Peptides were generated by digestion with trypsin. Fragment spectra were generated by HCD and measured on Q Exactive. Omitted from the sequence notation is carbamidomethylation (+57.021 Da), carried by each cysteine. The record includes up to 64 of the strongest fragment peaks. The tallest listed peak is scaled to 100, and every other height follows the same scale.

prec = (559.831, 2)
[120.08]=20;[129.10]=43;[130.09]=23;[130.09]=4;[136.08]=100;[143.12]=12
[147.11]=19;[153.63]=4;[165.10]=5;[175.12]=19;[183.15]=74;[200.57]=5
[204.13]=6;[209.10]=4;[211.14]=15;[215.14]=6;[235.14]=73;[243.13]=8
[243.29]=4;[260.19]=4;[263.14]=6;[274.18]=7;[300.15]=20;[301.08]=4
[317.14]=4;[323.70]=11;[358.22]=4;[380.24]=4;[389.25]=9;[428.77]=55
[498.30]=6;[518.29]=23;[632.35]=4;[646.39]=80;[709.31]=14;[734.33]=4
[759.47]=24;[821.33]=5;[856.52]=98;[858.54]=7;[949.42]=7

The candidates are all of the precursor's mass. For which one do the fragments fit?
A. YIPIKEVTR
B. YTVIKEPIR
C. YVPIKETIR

YVPIKETIR (C). Matched ions (b and y): 1 for A, 1 for B and 10 for C.

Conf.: 0.99
Marked peaks: 136.08 imm. Y, 856.52 y7, 646.39 y5, 183.15 internal PI-CO, 235.14 a2, 428.77 y7++, 759.47 y6, 518.29 y4, 175.12 y1, 211.14 internal PI, 323.70 y5++, 389.25 y3, 215.14 internal TI, 263.14 b2, 380.24 y6++